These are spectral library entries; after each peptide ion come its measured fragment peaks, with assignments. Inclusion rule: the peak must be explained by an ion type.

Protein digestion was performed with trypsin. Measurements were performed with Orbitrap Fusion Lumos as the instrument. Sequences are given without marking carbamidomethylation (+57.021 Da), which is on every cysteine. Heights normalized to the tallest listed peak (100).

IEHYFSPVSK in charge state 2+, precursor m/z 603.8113
110.0711	33	imm H
129.1019	16	y1-H2O
130.0861	8	y1-NH3
136.0752	2	imm Y
147.1125	15	y1
169.1332	3	int PV-CO
197.1281	3	int PV
215.1384	11	a2
216.1338	12	y2-H2O
217.1176	2	y2-NH3
234.1441	42	y2
243.1326	4	b2
249.0973	8	int EH-H2O
266.1495	2	int SPV-H2O
267.1085	13	int EH
273.1340	10	int HY-CO
284.1604	5	int SPV
301.1285	19	int HY
362.1821	5	b3-H2O
380.1927	37	b3
398.1693	2	int YFS
412.2551	3	y4-H2O
428.7009	2	b7-H2O++
429.2034	2	b7-H2O++ M+1
430.2658	26	y4
448.1959	3	int HYF
473.7422	4	y8-H2O++
499.2859	2	y5-H2O
515.2624	6	a4
517.2977	17	y5
535.2277	9	int HYFS
543.2537	10	b4
547.2680	6	y9++
662.3284	2	a5
664.3657	34	y6
690.3274	7	b5
759.3425	12	b6-H2O
777.3545	22	b6
809.4194	2	y7-H2O
827.4271	51	y7
874.4055	8	b7
964.4852	100	y8
973.4724	7	b8
1075.5149	12	y9-H2O
1093.5239	2	y9
Reliability: confident

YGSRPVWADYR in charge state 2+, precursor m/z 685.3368
112.0864	1	imm R-NH3
136.0754	9	imm Y
158.0917	2	y1-NH3
175.1186	9	y1
221.0918	2	b2
308.1252	1	b3
321.1544	6	y2-NH3
338.1814	100	y2
436.2300	2	a4
447.1997	2	b4-NH3
464.2242	9	b4
569.2710	2	int PVWAD
660.3387	2	b6
710.3246	3	y5
809.3951	2	y6
846.4206	2	b7
889.4619	2	a8
906.4446	20	y7
917.4609	2	b8
1015.4684	3	b9-NH3
1032.4871	88	b9
1189.5721	2	y10-NH3
Reliability: confident

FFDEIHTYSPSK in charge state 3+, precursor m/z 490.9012
110.0711	14	imm H
120.0806	100	imm F
129.1021	10	y1-H2O
130.0863	8	y1-NH3
147.1124	12	y1
185.0915	2	int SP
217.0814	3	int DE-CO
234.1451	5	y2
235.1075	3	int FD-CO
245.0757	7	int DE
251.1502	4	int IH
263.1015	8	int FD
267.1487	22	a2
331.1969	16	y3
392.1441	9	int FDE
418.2289	8	y4
466.7463	2	y8++
495.2156	4	int DEIH
579.7730	3	y10-H2O++
580.2689	3	y10-NH3++
581.2913	5	y5
664.3319	2	y6-H2O
682.3375	18	y6
801.3881	12	y7-H2O
819.3992	33	y7
914.4720	3	y8-H2O
932.4797	2	y8
1043.5172	6	y9-H2O
1176.5499	21	y10
1305.6088	4	y11-H2O
1323.6190	10	y11
Reliability: confident